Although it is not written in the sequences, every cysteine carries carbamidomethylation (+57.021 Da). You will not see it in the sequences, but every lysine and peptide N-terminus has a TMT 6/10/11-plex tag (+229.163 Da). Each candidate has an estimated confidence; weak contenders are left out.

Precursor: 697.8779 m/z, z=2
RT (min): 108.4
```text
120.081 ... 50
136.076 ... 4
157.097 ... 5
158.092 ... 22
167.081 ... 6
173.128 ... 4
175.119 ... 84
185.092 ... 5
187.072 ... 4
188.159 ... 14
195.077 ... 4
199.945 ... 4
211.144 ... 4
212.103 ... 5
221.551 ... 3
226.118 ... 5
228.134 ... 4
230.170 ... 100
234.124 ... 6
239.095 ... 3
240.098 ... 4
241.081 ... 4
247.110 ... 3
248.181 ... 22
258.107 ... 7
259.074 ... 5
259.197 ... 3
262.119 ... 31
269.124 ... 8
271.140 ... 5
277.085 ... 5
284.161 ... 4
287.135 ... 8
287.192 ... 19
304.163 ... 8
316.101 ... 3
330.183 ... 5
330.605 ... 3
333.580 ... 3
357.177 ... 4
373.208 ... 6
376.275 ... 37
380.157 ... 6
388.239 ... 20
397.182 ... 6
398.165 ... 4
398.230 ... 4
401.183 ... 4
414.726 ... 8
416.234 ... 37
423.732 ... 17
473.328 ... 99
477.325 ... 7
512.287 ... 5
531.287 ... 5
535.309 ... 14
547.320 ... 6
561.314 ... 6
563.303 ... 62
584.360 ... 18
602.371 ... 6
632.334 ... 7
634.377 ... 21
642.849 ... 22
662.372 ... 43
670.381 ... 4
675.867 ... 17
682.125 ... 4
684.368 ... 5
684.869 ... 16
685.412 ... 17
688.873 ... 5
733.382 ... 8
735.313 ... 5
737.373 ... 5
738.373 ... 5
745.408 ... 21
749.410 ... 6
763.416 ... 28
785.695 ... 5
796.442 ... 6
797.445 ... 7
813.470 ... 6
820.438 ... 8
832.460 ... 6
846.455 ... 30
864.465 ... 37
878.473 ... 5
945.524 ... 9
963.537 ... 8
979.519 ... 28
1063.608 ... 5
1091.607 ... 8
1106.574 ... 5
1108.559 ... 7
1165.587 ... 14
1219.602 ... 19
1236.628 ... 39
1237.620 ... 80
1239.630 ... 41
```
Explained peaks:
y1 +R: 175.119
y2 +Q(+0.98): 304.163
y4 +VQ: 531.287
y5 +T: 632.334
y6 +T: 733.382
y7 +V: 832.460
y8 +F: 979.519
y9 +E: 1108.559
b1 +G: 287.192
b2 +E: 416.234
b3 +F: 563.303
b4 +V: 662.372
b5 +T: 763.416
b6 +T: 864.465
b7 +V: 963.537
b8 +Q: 1091.607
y1-NH3: 158.092
y2-NH3: 287.135
b5-H2O: 745.408
b6-H2O: 846.455
b7-H2O: 945.524
a1: 259.197
a2: 388.239
a3: 535.309
a4: 634.377
parent-H2O 2+: 688.873
VQQ(+0.98) internal: 357.177
imm(F): 120.081
intact tag: 230.170
Peptide: GEFVTTVQQ(+0.98)R
Confidence: 0.99
Other candidates: none
PTMs: deamidation on Q9 | Chemical formula: C58[13C]4H100N15[15N]O20 | Backbone bonds with an ion: 9 of 9 | Measured neutral mass: 1393.741 Da

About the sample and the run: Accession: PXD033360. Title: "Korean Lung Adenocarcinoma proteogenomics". In terms of species, the sample is from Homo sapiens. Conditions of this sample: material: lung tissue; clinical group: never-smoker lung adenocarcinoma without EGFR or ALK alteration; extract: tryptic peptides, high-pH reversed-phase fraction, global proteome; fraction: 5. The peptides result from digestion with trypsin. MS instrument: Q Exactive | fragmentation: HCD.